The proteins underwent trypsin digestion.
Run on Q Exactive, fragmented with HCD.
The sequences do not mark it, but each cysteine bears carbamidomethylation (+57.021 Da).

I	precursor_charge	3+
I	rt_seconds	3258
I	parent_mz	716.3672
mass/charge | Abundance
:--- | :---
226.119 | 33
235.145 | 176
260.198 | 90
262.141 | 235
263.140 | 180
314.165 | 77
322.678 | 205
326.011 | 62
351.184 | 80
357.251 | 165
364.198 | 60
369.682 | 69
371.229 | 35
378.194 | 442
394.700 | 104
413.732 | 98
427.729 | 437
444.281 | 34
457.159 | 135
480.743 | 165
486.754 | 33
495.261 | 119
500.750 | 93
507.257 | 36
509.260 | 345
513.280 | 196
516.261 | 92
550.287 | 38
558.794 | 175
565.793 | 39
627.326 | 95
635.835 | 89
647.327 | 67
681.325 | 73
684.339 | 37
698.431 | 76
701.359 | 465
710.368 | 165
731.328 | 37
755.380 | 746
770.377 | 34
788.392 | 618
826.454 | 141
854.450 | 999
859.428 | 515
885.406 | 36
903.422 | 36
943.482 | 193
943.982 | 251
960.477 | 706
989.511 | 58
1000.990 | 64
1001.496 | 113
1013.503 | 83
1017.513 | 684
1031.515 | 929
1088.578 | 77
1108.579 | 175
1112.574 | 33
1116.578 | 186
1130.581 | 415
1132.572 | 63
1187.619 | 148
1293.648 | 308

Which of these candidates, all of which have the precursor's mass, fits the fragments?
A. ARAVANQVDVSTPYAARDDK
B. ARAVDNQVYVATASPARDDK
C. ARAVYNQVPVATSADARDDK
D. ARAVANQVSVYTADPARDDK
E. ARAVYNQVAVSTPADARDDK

Answer: B
Series b and y, matched ions: 5 for A, 28 for B, 4 for C, 7 for D and 4 for E.

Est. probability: 0.99
Peak assignments:
235.15: VY-CO internal
262.14: y2+
263.14: VY internal
314.17: b6++
351.18: y6++
369.68: b7-NH3++
378.19: b7++
394.70: y7++
427.73: b8++
480.74: y9++
500.75: b9-NH3++
507.26: y10-H2O++
509.26: b9++
513.28: b5+
516.26: y10++
550.29: b10-NH3++
558.79: b10++
565.79: y11++
627.33: b6+
635.84: b12-H2O++
647.33: y12++
684.34: y6-NH3+
701.36: y6+
710.37: p-H2O+++
755.38: b7+
770.38: y7-H2O+
788.39: y7+
826.45: a8+
854.45: b8+
859.43: y8+
943.48: b18++
943.98: b18++ isotope
960.48: y9+
1000.99: b19++
1001.50: b19++ isotope
1013.50: y10-H2O+
1017.51: b9+
1031.52: y10+
1112.57: y11-H2O+
1116.58: b10+
1130.58: y11+
1187.62: b11+
1293.65: y12+